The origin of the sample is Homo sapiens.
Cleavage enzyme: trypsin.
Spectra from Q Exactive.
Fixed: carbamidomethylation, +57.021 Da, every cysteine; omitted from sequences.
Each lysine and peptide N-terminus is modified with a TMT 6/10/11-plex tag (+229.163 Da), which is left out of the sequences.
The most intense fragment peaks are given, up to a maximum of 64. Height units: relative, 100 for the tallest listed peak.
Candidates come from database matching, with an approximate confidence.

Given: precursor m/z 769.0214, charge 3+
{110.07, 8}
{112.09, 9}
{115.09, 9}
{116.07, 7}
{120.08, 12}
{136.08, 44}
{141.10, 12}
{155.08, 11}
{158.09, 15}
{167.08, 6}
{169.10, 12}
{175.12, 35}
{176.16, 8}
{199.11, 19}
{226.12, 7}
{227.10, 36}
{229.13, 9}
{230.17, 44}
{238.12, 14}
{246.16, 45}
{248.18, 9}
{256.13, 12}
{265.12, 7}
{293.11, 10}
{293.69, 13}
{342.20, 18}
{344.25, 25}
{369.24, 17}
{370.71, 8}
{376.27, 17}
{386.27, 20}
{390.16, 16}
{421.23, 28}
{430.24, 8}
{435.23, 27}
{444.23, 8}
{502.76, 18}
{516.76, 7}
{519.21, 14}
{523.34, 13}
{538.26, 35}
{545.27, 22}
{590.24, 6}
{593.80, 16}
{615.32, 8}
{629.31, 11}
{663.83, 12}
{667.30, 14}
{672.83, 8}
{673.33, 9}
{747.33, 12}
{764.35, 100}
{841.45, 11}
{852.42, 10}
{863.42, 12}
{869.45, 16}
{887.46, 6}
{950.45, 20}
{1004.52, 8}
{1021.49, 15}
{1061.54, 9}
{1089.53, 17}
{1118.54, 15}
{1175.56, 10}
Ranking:
  RPMS[Phospho]GEYGPASVPEYEAR | 99%
Chemical formula: C94[13C]4H151N25[15N]O34PS
Bond coverage: 11 of 17
Species: Homo sapiens
Interpreted peaks:
764.35 → y6
246.16 → y2
136.08 → Imm-Y
230.17 → intact tag
227.10 → PE internal
175.12 → y1
538.26 → y4
435.23 → b6-H3PO4^2+
545.27 → b8-H3PO4^2+
950.45 → y8
386.27 → b1
199.11 → PE-CO internal
342.20 → b4-H3PO4^2+
1089.53 → b8-H3PO4
390.16 → PEY internal
869.45 → b6-H3PO4
593.80 → b9-H3PO4^2+
1118.54 → y10
158.09 → y1-NH3
1021.49 → y9
667.30 → y5
519.21 → PEYE internal
238.12 → PAS-H2O internal
256.13 → PAS internal
863.42 → y7
141.10 → PA-CO internal
169.10 → PA internal
747.33 → y6-NH3
155.08 → GP internal
629.31 → b10-H3PO4^2+
1175.56 → y11
293.11 → EY internal
229.13 → y2-NH3
673.33 → b11-H3PO4^2+ 13C
112.09 → Imm-R-NH3
672.83 → b11-H3PO4^2+
370.71 → b5-H3PO4^2+
516.76 → b7-H3PO4^2+
265.12 → EY-CO internal
226.12 → GPA internal
590.24 → PEYEA internal